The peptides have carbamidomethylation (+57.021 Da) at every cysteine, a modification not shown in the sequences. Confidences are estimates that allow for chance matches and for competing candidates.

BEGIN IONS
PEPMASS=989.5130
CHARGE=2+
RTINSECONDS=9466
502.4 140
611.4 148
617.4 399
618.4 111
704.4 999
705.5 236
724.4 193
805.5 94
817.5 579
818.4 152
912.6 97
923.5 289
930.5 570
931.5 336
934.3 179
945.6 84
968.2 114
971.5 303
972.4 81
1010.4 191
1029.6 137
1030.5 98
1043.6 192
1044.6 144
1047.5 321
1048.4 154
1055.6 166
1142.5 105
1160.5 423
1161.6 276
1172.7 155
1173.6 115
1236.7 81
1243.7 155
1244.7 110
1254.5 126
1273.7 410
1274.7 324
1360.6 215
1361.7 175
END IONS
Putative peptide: [Acetyl]-ATVLIAIDESPFAENAFK - low, 60%
Interpreted peaks: y8+ (923.5), y9+ (1010.4), y11+ (1254.5), b6+ (611.4), b7+ (724.4), b10+ (1055.6)

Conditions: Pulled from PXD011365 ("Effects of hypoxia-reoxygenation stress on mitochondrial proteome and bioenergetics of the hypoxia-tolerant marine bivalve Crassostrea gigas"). Organism of origin: Magallana gigas. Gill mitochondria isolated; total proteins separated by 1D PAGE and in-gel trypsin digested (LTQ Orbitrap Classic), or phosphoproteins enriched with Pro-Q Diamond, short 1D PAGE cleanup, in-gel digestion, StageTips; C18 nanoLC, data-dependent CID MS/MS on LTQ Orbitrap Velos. The sample: material: gill mitochondria; extract: phosphoprotein-enriched mitochondrial proteins. Proteolytic enzyme: trypsin. These are CID spectra. Fragment tolerance: 0.5 m/z.